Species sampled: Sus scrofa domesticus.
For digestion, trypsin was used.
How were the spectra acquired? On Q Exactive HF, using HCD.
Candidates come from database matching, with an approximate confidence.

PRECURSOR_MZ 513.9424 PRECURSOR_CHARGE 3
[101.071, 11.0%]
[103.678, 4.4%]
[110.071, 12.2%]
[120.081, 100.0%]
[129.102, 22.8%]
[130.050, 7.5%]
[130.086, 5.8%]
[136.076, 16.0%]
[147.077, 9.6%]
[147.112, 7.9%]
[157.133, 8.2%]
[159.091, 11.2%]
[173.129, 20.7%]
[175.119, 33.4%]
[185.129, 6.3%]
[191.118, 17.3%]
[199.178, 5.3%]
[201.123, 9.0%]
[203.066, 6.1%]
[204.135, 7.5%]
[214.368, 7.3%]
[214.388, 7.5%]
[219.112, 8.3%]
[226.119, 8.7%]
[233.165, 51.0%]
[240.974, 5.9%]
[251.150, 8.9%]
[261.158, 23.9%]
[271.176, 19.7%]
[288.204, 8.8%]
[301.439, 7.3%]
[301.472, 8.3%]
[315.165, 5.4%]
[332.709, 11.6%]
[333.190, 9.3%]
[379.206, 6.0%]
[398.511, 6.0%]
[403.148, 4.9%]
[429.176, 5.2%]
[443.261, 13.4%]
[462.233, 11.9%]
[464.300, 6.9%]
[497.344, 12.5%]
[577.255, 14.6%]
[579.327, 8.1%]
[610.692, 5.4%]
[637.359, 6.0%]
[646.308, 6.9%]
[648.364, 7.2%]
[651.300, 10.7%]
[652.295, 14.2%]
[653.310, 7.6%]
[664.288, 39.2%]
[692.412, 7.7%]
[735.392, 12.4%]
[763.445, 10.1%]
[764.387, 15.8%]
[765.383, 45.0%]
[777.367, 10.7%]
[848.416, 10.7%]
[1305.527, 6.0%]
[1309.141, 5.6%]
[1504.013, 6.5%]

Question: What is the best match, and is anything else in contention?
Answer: TVLHQIALSDESAR
Reliability: near certain, 99%

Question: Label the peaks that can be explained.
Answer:
  101.071 imm. Q
  110.071 imm. H
  173.129 a2
  175.119 y1
  201.123 b2
  333.190 y3
  379.206 LHQ internal
  403.148 DESA internal
  462.233 y4
  577.255 y5
  579.327 b5
  664.288 y6
  692.412 b6
  763.445 b7
  777.367 y7
  848.416 y8

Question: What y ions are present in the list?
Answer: y1, y3, y4, y5, y6, y7 and y8.

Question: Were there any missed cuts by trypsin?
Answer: Zero missed sites.